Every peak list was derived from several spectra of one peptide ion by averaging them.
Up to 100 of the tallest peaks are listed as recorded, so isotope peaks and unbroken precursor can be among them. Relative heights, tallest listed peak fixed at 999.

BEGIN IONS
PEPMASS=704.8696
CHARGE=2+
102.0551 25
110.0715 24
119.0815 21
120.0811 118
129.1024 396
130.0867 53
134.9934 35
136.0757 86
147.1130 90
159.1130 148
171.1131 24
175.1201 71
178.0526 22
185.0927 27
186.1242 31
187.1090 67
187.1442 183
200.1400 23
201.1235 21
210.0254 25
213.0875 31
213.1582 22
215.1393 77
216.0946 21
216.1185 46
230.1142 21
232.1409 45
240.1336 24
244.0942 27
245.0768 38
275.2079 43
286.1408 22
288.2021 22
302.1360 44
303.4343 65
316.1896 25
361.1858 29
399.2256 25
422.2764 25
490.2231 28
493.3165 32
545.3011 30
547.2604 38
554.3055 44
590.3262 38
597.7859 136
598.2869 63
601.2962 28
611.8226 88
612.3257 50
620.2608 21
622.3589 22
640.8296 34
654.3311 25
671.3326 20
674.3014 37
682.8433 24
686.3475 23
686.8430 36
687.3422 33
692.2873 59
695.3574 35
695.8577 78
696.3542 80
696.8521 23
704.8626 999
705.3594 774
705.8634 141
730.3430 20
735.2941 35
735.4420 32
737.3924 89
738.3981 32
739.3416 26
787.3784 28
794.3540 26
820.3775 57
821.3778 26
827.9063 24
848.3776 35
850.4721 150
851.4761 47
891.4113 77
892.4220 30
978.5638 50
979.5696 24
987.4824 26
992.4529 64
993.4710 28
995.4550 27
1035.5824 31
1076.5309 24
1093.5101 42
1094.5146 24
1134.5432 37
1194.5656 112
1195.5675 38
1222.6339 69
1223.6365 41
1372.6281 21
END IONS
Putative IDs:
1. SVDEKDIEAFKK (0.99)
Elemental formula: C62H101N15O22
Bond coverage: 10 of 11
From protein: PTS system mannose-specific EIIAB component (manX, P69797)
Organism: Escherichia coli
Order not fixed by the main ion series: S1-V2
Peak annotations: 102.0551 = imm E, 120.0811 = imm F, 129.1024 = y1-H2O, 130.0867 = y1-NH3, 147.1130 = y1, 159.1130 = a2, 187.1090 = b2, 275.2079 = y2, 302.1360 = b3, 422.2764 = y3, 493.3165 = y4, 545.3011 = y9-H2O 2+, 554.3055 = y9 2+, 611.8226 = y10 2+, 612.3257 = y10 2+ M+1, 622.3589 = y5, 674.3014 = b6, 695.8577 = precursor-H2O 2+, 696.3542 = precursor-NH3 2+, 696.8521 = precursor-NH3 2+ M+1, 704.8626 = precursor 2+, 705.3594 = precursor 2+ M+1, 705.8634 = precursor 2+ M+2, 735.4420 = y6, 787.3784 = b7, 850.4721 = y7, 851.4761 = y7 M+1, 978.5638 = y8, 979.5696 = y8 M+1, 987.4824 = b9, 1134.5432 = b10, 1222.6339 = y10, 1223.6365 = y10 M+1

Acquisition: The biological source of the sample is Escherichia coli. Fragmentation type: HCD.